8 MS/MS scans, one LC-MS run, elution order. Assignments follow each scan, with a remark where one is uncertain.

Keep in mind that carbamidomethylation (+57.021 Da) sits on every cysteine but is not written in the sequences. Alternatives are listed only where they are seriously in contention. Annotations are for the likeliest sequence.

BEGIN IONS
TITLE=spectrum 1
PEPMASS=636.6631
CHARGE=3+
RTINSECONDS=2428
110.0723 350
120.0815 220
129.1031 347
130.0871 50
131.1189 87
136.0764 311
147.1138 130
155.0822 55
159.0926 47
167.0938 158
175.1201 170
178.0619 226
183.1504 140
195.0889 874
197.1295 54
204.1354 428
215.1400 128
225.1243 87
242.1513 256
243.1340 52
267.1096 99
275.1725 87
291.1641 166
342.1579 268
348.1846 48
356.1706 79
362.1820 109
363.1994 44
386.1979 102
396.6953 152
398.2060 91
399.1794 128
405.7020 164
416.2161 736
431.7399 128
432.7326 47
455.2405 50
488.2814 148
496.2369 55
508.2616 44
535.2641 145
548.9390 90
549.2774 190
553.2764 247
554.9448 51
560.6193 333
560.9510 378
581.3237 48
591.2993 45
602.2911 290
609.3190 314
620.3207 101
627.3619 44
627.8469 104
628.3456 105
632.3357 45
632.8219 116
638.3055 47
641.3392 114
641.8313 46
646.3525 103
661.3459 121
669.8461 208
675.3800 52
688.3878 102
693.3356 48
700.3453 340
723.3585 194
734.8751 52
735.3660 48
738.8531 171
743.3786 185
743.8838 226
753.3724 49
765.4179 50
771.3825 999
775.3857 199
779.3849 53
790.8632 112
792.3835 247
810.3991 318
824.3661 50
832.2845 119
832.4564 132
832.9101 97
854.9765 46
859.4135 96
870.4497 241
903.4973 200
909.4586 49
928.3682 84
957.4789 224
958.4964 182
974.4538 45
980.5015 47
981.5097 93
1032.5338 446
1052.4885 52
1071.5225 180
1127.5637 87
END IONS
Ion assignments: {"y1+": 147.1138, "y2+": 204.1354, "y4+": 416.2161, "y5+": 553.2764, "y6+": 700.3453, "y7+": 771.3825, "y7++": 386.1979, "y8+": 870.4497, "y9+": 957.4789, "y10+": 1071.5225, "y12++": 641.3392, "y13++": 669.8461, "y14++": 743.3786, "y16+++": 560.6193, "y1-H2O+": 129.1031, "y1-NH3+": 130.0871, "y4-H2O+": 398.2060, "y5-H2O+": 535.2641, "y6-NH3++": 342.1579, "y7-H2O+": 753.3724, "y12-H2O++": 632.3357, "y12-NH3++": 632.8219, "y14-NH3++": 734.8751, "b6-NH3+": 609.3190, "internal-AFH": 356.1706, "internal-GHFG": 399.1794, "internal-VAFH": 455.2405, "immonium H": 110.0723, "immonium F": 120.0815, "y16+++ 13C": 560.9510, "y14++ 13C": 743.8838}
Candidates, best first:
1) VKGHFGPINSVAFHPDGK with an M+1 precursor, 0.90
Backbone bonds with an ion: 13 of 17
Source protein: Eukaryotic translation initiation factor 3 subunit I (EIF3I, Q13347)
Taxon: Homo sapiens

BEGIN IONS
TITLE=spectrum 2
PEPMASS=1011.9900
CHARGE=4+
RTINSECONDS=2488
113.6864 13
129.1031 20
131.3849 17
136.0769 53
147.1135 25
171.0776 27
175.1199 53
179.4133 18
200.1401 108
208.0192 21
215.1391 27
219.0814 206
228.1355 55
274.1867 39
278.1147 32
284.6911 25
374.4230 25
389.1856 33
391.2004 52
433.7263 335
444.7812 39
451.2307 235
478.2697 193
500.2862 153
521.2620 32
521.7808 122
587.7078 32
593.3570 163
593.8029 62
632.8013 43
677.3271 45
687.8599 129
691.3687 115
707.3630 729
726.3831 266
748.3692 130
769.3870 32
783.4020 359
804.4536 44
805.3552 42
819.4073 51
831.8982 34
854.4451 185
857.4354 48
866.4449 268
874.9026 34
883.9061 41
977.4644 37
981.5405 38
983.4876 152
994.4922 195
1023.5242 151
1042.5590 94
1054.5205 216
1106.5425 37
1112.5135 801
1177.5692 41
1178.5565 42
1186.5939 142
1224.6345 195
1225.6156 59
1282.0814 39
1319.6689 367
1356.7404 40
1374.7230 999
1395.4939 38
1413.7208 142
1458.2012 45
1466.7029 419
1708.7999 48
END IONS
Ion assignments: {"y1+": 175.1199, "y2+": 274.1867, "y7+": 854.4451, "y8+": 983.4876, "y9+": 1112.5135, "y10+": 1225.6156, "y19+++": 748.3692, "y25++": 1466.7029, "b25-H2O++": 1458.2012, "b29-H2O++": 1708.7999}
Candidates, best first:
1) WILQPCSLDDM[Oxidation]DALKDSFSQLINLLEEKDHEAVR, 0.60

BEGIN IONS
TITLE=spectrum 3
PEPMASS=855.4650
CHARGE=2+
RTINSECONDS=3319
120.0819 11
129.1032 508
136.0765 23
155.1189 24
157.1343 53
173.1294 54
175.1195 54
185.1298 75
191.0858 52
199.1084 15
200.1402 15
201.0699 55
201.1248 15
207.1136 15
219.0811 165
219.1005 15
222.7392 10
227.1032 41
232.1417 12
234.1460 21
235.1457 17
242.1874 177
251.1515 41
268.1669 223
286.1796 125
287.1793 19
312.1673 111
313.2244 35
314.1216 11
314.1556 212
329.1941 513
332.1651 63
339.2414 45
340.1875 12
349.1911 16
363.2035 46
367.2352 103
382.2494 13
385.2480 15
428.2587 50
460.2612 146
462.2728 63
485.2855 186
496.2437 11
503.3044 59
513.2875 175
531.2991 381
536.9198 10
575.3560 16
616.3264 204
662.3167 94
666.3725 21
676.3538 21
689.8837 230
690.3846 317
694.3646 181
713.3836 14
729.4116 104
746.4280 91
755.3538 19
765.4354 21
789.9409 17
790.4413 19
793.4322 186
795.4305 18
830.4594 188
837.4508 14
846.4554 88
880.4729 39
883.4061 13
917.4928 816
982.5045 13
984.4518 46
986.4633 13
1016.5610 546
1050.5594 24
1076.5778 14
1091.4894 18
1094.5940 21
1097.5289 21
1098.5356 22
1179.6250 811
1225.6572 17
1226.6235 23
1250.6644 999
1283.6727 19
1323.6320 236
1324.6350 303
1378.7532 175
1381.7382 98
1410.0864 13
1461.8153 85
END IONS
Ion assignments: {"y1+": 175.1195, "y2+": 232.1417, "y3+": 329.1941, "y5+": 485.2855, "y6+": 616.3264, "y7+": 729.4116, "y8+": 830.4594, "y9+": 917.4928, "y10+": 1016.5610, "y11+": 1179.6250, "y12+": 1250.6644, "y13+": 1378.7532, "y13++": 689.8837, "y14++": 746.4280, "y15++": 789.9409, "b2+": 219.0811, "b3+": 332.1651, "b4+": 460.2612, "b5+": 531.2991, "b6+": 694.3646, "b7+": 793.4322, "b10+": 1094.5940, "b13+": 1381.7382, "y3-NH3+": 312.1673, "b2-H2O+": 201.0699, "b3-H2O+": 314.1556, "b5-H2O+": 513.2875, "b6-H2O+": 676.3538, "b10-H2O+": 1076.5778, "a2+": 191.0858, "a5+": 503.3044, "a6+": 666.3725, "a7+": 765.4354, "precursor-H2O++": 846.4554, "internal-SI-CO": 173.1294, "internal-KA": 200.1402, "internal-SI": 201.1248, "internal-IK": 242.1874, "internal-IKA": 313.2244, "internal-KAY": 363.2035, "internal-KAYV": 462.2728, "immonium Y": 136.0765, "y13++ 13C": 690.3846, "y15++ 13C": 790.4413}
Candidates, best first:
1) MSIKAYVSTLMGVPGR, 0.99
Backbone bonds with an ion: 14 of 15
Source protein: Eukaryotic translation initiation factor 3 subunit F (EIF3F, O00303)
Taxon: Homo sapiens

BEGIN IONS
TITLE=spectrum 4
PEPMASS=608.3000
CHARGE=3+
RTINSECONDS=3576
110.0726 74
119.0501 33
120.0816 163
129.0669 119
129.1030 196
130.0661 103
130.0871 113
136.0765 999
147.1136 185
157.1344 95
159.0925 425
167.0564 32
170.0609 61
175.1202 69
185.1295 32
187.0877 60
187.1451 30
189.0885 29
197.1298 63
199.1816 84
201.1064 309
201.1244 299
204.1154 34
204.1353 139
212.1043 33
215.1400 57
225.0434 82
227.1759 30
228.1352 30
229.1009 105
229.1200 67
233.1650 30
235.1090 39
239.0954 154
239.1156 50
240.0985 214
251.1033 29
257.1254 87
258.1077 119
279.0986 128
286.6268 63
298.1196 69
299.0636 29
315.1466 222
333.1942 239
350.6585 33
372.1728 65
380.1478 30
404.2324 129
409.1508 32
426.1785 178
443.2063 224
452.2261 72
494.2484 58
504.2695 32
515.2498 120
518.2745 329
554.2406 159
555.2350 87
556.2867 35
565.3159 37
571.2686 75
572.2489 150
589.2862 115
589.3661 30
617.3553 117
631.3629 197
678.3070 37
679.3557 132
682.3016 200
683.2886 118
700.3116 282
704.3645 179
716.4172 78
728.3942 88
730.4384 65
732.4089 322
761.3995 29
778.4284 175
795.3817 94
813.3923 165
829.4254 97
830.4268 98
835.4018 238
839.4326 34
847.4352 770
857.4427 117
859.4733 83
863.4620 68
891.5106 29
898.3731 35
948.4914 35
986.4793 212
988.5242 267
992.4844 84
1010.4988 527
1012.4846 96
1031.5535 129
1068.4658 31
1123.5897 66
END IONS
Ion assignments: {"y1+": 147.1136, "y2+": 333.1942, "y3+": 404.2324, "y4+": 518.2745, "y5+": 631.3629, "y6+": 732.4089, "y7+": 847.4352, "y8+": 1010.4988, "y9+": 1123.5897, "b2+": 257.1254, "b3+": 443.2063, "b4+": 572.2489, "b5+": 700.3116, "b6+": 813.3923, "y1-H2O+": 129.1030, "y1-NH3+": 130.0871, "y7-H2O+": 829.4254, "y8-H2O+": 992.4844, "b2-H2O+": 239.1156, "b2-NH3+": 240.0985, "b3-NH3+": 426.1785, "b4-H2O+": 554.2406, "b5-H2O+": 682.3016, "b5-NH3+": 683.2886, "b6-H2O+": 795.3817, "internal-TL-CO": 187.1451, "internal-TL-H2O": 197.1298, "internal-TL": 215.1400, "internal-LN": 228.1352, "internal-YD-CO": 251.1033, "internal-Q[Deamidated]Q": 258.1077, "internal-YD": 279.0986, "internal-QW": 315.1466, "internal-YDT": 380.1478, "immonium Y": 136.0765, "immonium W": 159.0925, "y7-H2O+ 13C": 830.4268}
Candidates, best first:
1) QQWQ[Deamidated]QLYDTLNAWK, 0.65
2) QQWQQ[Deamidated]LYDTLNAWK, 0.30
Too few site-determining ions to place the modification firmly.
Source protein: Eukaryotic translation initiation factor 3 subunit M (EIF3M, Q7L2H7)
Taxon: Homo sapiens

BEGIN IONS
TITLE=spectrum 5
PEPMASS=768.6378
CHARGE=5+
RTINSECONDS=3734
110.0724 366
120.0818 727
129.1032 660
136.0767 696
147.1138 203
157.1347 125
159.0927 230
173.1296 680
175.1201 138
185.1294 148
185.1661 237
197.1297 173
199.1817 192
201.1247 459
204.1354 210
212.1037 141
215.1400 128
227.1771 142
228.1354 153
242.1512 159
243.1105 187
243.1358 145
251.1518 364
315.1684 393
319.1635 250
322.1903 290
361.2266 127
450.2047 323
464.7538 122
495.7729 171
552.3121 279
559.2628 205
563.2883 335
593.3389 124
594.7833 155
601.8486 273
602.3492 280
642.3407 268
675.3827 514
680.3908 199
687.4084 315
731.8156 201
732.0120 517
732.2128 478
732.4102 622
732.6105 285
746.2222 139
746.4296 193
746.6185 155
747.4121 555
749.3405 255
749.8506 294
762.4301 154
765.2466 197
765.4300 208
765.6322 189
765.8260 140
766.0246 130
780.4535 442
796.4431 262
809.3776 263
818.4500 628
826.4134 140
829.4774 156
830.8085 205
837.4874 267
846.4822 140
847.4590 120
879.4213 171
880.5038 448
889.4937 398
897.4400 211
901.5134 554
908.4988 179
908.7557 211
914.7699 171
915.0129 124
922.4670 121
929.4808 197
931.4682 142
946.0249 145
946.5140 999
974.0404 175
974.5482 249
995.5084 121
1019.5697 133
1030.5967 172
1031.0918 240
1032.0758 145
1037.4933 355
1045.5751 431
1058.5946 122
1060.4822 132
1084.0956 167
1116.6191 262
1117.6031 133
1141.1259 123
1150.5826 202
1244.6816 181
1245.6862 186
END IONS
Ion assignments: {"y1+": 147.1138, "y2+": 204.1354, "y6+": 687.4084, "y9+": 1058.5946, "y13++": 796.4431, "y15++": 889.4937, "y15+++": 593.3389, "y16++": 946.0249, "y17++": 1019.5697, "y18++": 1084.0956, "y21+++": 830.8085, "y30^5": 731.8156, "b2+": 185.1294, "b3+": 322.1903, "b8++": 495.7729, "b9++": 552.3121, "b10++": 601.8486, "b11++": 675.3827, "b13++": 780.4535, "b15++": 901.5134, "y1-H2O+": 129.1032, "y3-NH3+": 315.1684, "a2+": 157.1347, "immonium H": 110.0724, "immonium F": 120.0818, "immonium Y": 136.0767, "b10++ 13C": 602.3492, "y30^5 13C": 732.0120, "y30^5 13C2": 732.2128, "y30^5 13C3": 732.4102}
Candidates, best first:
1) IAHFLDRHLVFPLLEFLSVKEIYNEKELLQGK, 0.99
Backbone bonds with an ion: 16 of 31
Source protein: Eukaryotic translation initiation factor 3 subunit E (EIF3E, P60228)
Taxon: Homo sapiens

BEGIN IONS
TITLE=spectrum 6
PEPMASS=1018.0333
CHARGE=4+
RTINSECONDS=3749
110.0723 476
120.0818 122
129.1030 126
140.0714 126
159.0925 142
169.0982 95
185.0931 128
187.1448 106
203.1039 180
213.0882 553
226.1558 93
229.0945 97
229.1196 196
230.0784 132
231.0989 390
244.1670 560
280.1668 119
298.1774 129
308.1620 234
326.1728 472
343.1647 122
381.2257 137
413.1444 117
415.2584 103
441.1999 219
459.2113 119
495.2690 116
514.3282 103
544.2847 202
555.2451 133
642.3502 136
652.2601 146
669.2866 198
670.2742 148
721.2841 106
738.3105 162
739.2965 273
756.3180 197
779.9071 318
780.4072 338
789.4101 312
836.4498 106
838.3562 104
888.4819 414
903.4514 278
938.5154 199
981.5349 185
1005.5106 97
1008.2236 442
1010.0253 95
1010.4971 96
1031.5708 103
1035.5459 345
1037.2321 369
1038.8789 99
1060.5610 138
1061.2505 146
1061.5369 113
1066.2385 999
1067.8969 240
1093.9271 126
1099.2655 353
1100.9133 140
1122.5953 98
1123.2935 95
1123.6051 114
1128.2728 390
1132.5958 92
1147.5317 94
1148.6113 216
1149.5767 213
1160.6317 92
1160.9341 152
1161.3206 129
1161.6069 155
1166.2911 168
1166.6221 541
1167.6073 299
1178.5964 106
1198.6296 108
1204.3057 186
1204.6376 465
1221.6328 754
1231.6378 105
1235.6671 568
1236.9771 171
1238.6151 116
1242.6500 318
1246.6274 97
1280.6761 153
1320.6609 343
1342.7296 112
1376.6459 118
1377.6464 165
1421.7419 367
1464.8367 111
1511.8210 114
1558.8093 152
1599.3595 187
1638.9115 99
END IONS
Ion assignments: {"y2+": 244.1670, "y3+": 381.2257, "y4+": 495.2690, "y6+": 789.4101, "y7+": 888.4819, "y8+": 1035.5459, "y10+": 1235.6671, "y11+": 1421.7419, "y12+": 1558.8093, "y12++": 779.9071, "y13++": 836.4498, "y19++": 1242.6500, "y21++": 1342.7296, "y24++": 1511.8210, "y24+++": 1008.2236, "y25+++": 1037.2321, "y26+++": 1066.2385, "y27+++": 1099.2655, "y28+++": 1128.2728, "y29+++": 1166.2911, "y30+++": 1204.3057, "b2+": 231.0989, "b4+": 459.2113, "y1-H2O+": 129.1030, "y2-H2O+": 226.1558, "b2-H2O+": 213.0882, "b3-H2O+": 326.1728, "b4-H2O+": 441.1999, "b5-H2O+": 555.2451, "b6-H2O+": 669.2866, "b6-NH3+": 670.2742, "b7-H2O+": 756.3180, "a2+": 203.1039, "internal-SP": 185.0931, "internal-NN": 229.0945, "internal-ID": 229.1196, "internal-DN": 230.0784, "internal-SPL-H2O": 280.1668, "internal-SPL": 298.1774, "internal-IDN": 343.1647, "immonium H": 110.0723, "immonium F": 120.0818, "immonium W": 159.0925, "y12++ 13C": 780.4072, "y29+++ 13C": 1166.6221, "y30+++ 13C": 1204.6376}
Candidates, best first:
1) ETIDNNSVSSPLQSLQQRTWLIHWSLFVFFNHPK, 0.99
Backbone bonds with an ion: 20 of 33
Source protein: Eukaryotic translation initiation factor 3 subunit E (EIF3E, P60228)
Taxon: Homo sapiens

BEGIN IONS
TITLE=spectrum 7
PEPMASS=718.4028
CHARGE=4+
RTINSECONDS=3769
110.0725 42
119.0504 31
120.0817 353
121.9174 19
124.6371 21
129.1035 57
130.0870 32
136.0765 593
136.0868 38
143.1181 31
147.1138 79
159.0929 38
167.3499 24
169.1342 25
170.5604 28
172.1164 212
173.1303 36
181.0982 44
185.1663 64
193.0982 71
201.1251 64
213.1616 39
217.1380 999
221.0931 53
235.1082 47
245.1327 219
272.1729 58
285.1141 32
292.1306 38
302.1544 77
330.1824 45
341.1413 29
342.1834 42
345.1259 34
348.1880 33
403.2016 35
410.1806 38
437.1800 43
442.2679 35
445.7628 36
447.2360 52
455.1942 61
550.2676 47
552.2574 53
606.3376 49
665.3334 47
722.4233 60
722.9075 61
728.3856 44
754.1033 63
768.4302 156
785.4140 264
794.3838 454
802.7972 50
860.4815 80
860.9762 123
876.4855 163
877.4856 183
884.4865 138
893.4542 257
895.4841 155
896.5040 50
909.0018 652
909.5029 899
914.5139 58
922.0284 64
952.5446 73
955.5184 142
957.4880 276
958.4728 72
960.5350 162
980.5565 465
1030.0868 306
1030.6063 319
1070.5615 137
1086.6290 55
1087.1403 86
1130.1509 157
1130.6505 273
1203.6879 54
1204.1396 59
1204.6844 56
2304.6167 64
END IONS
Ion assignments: {"y1+": 147.1138, "y6+": 785.4140, "y9+": 1070.5615, "y15++": 895.4841, "y17++": 980.5565, "y18++": 1030.0868, "y19++": 1086.6290, "y20++": 1130.1509, "y21++": 1203.6879, "y21+++": 802.7972, "b2+": 245.1327, "b3+": 302.1544, "y1-H2O+": 129.1035, "y1-NH3+": 130.0870, "y4-NH3+": 442.2679, "b7-H2O+": 794.3838, "b8-H2O+": 893.4542, "a2+": 217.1380, "internal-SL-CO": 173.1303, "internal-LV-CO": 185.1663, "internal-GY-CO": 193.0982, "internal-SL": 201.1251, "internal-LV": 213.1616, "internal-GY": 221.0931, "internal-FS": 235.1082, "internal-YQ": 292.1306, "internal-YYQ": 455.1942, "immonium H": 110.0725, "immonium F": 120.0817, "immonium Y": 136.0765, "y19++ 13C": 1087.1403, "y20++ 13C": 1130.6505}
Candidates, best first:
1) MLGYFSLVGLLRLHSLLGDYYQAIK, 0.90
Backbone bonds with an ion: 11 of 24
Source protein: Eukaryotic translation initiation factor 3 subunit L (EIF3L, Q9Y262)
Taxon: Homo sapiens

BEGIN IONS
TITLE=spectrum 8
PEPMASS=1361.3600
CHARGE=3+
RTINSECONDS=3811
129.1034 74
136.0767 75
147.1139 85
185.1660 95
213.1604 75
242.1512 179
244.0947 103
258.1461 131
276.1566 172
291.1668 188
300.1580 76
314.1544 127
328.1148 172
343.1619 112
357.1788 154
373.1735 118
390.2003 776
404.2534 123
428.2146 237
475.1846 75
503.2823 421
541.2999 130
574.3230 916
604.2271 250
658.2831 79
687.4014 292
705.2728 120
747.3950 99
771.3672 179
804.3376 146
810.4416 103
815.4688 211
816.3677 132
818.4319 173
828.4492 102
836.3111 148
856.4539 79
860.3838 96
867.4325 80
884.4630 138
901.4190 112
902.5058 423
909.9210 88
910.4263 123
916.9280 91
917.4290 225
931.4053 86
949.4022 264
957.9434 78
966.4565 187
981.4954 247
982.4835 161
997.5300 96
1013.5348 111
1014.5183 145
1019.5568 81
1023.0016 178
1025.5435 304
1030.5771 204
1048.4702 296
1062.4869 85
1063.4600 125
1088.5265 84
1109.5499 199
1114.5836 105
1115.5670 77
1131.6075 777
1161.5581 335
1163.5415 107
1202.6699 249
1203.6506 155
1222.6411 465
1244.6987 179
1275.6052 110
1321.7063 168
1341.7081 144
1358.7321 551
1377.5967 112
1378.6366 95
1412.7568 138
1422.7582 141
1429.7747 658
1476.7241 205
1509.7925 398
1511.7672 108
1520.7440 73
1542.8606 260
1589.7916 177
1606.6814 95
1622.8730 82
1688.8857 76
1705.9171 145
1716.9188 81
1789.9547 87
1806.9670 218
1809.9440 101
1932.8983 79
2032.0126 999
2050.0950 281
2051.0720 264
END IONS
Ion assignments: {"y1+": 147.1139, "y2+": 276.1566, "y3+": 390.2003, "y4+": 503.2823, "y5+": 574.3230, "y6+": 687.4014, "y7+": 815.4688, "y8+": 902.5058, "y10+": 1131.6075, "y11+": 1244.6987, "y12+": 1358.7321, "y13+": 1429.7747, "y14+": 1542.8606, "y15+": 1705.9171, "y16+": 1806.9670, "b2+": 213.1604, "b8+": 917.4290, "b9+": 1048.4702, "b10+": 1161.5581, "b11+": 1275.6052, "y1-H2O+": 129.1034, "y2-H2O+": 258.1461, "y3-NH3+": 373.1735, "y9-NH3+": 1013.5348, "y10-NH3+": 1114.5836, "y12-NH3+": 1341.7081, "y13-NH3+": 1412.7568, "y15-NH3+": 1688.8857, "y16-NH3+": 1789.9547, "a2+": 185.1660, "internal-QI": 242.1512, "internal-NE": 244.0947, "internal-PDD": 328.1148, "internal-IND": 343.1619, "internal-LNE": 357.1788, "internal-ALNE": 428.2146, "internal-PDDF": 475.1846, "internal-PDDFE": 604.2271, "internal-PDDFET": 705.2728, "immonium Y": 136.0767}
Candidates, best first:
1) IVPDDFETMLNSNINDLLMVTYLANLTQSQIALNEK with an M+1 precursor, 0.75
2) IVPDDFETMLNSN[Deamidated]INDLLMVTYLANLTQSQIALNEK, 0.05
3) IVPDDFETMLNSNIN[Deamidated]DLLMVTYLANLTQSQIALNEK, 0.05
Source protein: Eukaryotic translation initiation factor 3 subunit F (EIF3F, O00303)
Taxon: Homo sapiens

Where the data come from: The origin of the sample is Homo sapiens. Proteolytic enzyme: trypsin. Method used for fragmentation: HCD.